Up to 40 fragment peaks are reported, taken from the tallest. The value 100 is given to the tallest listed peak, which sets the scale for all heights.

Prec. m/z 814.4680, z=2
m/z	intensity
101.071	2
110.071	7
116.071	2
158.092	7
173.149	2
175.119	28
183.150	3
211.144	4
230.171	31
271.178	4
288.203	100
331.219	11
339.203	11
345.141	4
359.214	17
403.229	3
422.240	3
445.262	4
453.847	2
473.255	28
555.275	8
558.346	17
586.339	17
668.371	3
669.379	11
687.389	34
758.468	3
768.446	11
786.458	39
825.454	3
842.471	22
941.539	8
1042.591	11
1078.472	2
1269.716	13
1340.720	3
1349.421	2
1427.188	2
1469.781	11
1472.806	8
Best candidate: [+229.1629]-ENITVPLQTDLR
Match confidence: 99%
Modifications: a TMT 6/10/11-plex tag on the N-terminus
Precursor mass error: +4.3 ppm
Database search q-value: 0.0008
From protein: Serine/threonine-protein kinase/endoribonuclease IRE1 (ERN1, O75460)
Residues: 876-887
Stretches of unproven order: P6-T9
Ion assignments: 101.071: Imm-Q, 158.092: y1-NH3, 175.119: y1, 183.150: int(PL-CO), 211.144: int(PL), 230.171: tag ion, 271.178: y2-NH3, 288.203: y2, 331.219: a1, 339.203: int(PLQ), 345.141: int(QTD), 359.214: b1, 403.229: y3, 445.262: a2, 473.255: b2, 555.275: int(PLQTD), 558.346: a3, 586.339: b3, 669.379: b4-H2O, 687.389: b4, 768.446: b5-H2O, 786.458: b5, 825.454: y7-NH3, 842.471: y7, 941.539: y8, 1042.591: y9, 1269.716: y11, 1340.720: b10

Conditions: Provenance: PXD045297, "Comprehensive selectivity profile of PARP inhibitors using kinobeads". The sample is from Homo sapiens. Sample conditions: material: lysate mix of HEK293, K-562, HepG2 cells and placenta; method: kinobeads pull-down, TMT labelled. Proteolytic enzyme: trypsin.